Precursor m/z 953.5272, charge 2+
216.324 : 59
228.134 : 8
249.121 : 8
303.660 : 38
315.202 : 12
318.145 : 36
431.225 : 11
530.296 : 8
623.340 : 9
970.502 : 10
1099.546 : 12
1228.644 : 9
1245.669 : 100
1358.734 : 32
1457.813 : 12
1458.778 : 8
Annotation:
y11: 1245.669
y11^2: 623.340
y12 +L: 1358.734
y13 +V: 1457.813
b2 +FT: 249.121
y11-17: 1228.644
b3-18: 318.145
b4-18: 431.225
b5-18: 530.296
Best hit: FTSIVLPNSTSIEKIEK
Certainty: 90%
Lower-ranked matches: -
Precursor error: -3.2 ppm | Bonds covered: 4 of 16 | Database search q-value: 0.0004 | Measured neutral mass: 1905.040 Da

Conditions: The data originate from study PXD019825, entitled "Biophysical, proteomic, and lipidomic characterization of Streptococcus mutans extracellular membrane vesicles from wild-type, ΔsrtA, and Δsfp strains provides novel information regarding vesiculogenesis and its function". This sample is of Streptococcus mutans serotype C origin. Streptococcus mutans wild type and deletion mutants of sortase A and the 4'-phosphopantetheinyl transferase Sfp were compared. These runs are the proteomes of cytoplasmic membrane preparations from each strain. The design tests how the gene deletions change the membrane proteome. The sample: material: cytoplasmic membrane; medium: Terleckyj defined medium; genotype: wild type. The sample was digested using trypsin. The measurements were made on Q Exactive HF.